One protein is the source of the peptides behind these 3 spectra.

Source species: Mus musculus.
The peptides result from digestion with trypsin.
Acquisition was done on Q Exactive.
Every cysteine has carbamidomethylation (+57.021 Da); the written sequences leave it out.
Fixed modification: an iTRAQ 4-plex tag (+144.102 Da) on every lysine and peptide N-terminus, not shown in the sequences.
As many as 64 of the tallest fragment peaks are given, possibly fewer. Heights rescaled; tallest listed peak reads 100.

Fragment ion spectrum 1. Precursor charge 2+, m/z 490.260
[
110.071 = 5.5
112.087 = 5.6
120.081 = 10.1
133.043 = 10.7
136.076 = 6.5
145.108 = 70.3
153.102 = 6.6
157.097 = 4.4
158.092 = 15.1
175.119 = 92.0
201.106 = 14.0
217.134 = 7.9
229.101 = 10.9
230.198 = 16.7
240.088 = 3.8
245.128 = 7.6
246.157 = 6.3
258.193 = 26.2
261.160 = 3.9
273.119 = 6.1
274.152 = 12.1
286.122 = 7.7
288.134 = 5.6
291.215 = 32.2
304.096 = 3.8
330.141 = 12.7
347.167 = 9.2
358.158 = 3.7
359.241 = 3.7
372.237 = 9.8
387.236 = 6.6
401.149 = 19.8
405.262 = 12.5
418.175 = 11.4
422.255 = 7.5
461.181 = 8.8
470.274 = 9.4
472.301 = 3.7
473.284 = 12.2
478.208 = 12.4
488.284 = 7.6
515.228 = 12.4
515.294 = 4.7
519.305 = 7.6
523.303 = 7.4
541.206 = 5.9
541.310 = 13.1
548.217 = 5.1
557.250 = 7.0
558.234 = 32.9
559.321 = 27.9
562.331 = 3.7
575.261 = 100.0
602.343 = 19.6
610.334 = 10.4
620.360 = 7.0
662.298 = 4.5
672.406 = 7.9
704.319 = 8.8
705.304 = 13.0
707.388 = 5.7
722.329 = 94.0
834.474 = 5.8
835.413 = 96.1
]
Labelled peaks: y5 = 575.261, y6 = 722.329, y1 = 175.119, tag ion = 145.108, y5-NH3 = 558.234, b1 = 258.193, internal PMGD = 401.149, a1 = 230.198, y1-NH3 = 158.092, internal PM-CO = 201.106, y6-NH3 = 705.304, y3-NH3 = 330.141, b2 = 405.262, y4 = 478.208, internal PM = 229.101, F immonium = 120.081, y3 = 347.167, y6-H2O = 704.319, y4-NH3 = 461.181, internal FP-CO = 217.134, internal PMG = 286.122, internal FP = 245.128, y5-H2O = 557.250, y2-NH3 = 273.119, R-NH3 immonium = 112.087, y5(2+) = 288.134, internal MGD = 304.096
Best hit: IFPMGDR [secure, 99%]

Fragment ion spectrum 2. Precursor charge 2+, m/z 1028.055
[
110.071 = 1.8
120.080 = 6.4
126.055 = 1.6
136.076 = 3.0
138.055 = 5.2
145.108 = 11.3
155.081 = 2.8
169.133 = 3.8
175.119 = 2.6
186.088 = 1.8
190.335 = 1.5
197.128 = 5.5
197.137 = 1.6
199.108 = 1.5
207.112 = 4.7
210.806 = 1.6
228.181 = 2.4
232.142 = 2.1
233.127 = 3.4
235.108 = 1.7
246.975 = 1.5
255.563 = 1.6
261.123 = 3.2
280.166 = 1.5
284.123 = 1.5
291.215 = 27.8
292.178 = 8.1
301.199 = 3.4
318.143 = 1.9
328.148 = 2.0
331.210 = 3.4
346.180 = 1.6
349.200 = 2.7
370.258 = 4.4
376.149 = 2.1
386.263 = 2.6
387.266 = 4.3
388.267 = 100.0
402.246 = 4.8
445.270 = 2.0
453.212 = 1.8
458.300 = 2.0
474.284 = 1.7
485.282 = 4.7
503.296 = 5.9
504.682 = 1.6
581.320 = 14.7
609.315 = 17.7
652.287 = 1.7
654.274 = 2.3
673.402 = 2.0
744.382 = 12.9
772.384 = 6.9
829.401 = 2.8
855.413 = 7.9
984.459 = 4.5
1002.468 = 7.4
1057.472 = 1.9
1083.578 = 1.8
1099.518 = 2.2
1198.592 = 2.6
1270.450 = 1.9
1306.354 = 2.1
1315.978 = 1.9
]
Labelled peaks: y2 = 388.267, y1 = 291.215, b4 = 609.315, a4 = 581.320, a5 = 744.382, tag ion = 145.108, b1 = 292.178, b6-H2O = 855.413, b7 = 1002.468, b5 = 772.384, F immonium = 120.080, y3 = 503.296, internal PV = 197.128, y3-H2O = 485.282, b7-H2O = 984.459, y2-H2O = 370.258, internal PV-CO = 169.133, internal PY-CO = 233.127, internal PY = 261.123, Y immonium = 136.076, internal GP = 155.081, b2 = 349.200, b9 = 1198.592, internal PYYTE = 654.274, b8 = 1099.518, y5 = 673.402, internal TEP = 328.148, internal GPY = 318.143
Best hit: FGPYYTEPVIAGLDPK [secure, 99%]

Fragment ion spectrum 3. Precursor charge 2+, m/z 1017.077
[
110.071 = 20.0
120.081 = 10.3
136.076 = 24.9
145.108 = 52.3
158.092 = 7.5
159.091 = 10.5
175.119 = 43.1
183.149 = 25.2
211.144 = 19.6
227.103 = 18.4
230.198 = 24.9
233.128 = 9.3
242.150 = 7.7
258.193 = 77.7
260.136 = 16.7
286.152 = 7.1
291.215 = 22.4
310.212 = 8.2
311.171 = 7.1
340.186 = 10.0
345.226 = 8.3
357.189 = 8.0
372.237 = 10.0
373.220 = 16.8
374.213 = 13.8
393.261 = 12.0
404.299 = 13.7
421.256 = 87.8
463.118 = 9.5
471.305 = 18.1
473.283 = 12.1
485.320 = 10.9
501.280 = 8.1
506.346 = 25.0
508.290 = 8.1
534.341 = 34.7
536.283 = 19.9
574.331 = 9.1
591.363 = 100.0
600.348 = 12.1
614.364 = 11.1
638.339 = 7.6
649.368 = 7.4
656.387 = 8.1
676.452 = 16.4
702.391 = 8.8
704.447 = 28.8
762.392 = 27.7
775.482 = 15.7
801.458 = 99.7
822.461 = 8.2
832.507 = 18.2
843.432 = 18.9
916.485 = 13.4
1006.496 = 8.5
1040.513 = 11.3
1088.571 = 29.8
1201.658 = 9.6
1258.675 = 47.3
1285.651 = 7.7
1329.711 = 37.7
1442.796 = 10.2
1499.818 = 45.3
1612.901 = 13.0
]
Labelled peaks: b4 = 591.363, y7 = 801.458, b2 = 421.256, b1 = 258.193, tag ion = 145.108, y12 = 1258.675, y15 = 1499.818, y1 = 175.119, y13 = 1329.711, b3 = 534.341, y10 = 1088.571, b5 = 704.447, a3 = 506.346, a1 = 230.198, Y immonium = 136.076, b7 = 832.507, a5 = 676.452, b6 = 775.482, y3 = 374.213, y8 = 916.485, y16 = 1612.901, y4 = 473.283, a2 = 393.261, y14 = 1442.796, y11 = 1201.658, y5 = 574.331, y6 = 702.391, y3-NH3 = 357.189, internal GLA = 242.150, y1-NH3 = 158.092, y2-NH3 = 286.152
Best hit: LYIGLAGLATDVQTVAQR [secure, 99%]

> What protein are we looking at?
Proteasome subunit beta type-3 (Psmb3, Q9R1P1).

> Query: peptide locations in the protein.
IFPMGDR (42-48), LYIGLAGLATDVQTVAQR (49-66), FGPYYTEPVIAGLDPK (100-115).

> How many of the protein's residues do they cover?
Coverage by residue: 41 of 205 (20%).